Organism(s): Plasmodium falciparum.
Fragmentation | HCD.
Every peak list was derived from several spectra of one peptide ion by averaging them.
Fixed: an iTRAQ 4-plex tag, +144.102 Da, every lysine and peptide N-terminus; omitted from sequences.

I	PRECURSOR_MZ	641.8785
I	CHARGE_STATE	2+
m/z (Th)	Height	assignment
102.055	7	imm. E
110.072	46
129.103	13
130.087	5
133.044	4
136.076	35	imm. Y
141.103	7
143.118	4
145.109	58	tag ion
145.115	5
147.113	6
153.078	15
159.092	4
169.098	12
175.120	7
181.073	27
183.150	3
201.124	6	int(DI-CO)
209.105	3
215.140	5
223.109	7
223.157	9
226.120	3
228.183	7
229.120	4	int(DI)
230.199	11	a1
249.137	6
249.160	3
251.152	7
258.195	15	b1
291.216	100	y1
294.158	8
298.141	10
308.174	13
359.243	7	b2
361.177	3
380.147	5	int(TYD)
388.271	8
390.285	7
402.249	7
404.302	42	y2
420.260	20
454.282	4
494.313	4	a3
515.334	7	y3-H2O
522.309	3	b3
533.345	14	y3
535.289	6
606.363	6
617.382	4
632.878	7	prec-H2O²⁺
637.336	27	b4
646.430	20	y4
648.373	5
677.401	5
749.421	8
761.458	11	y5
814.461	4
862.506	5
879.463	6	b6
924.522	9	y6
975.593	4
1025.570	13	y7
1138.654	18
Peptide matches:
* LTYDIELK | secure
Mods: only the fixed ones
Chemical formula: C54[13C]6H99N11[15N]2O17
Calculated monoisotopic mass: 1281.7424 Da
Explained intensity: 54%
Bond coverage: 7 of 7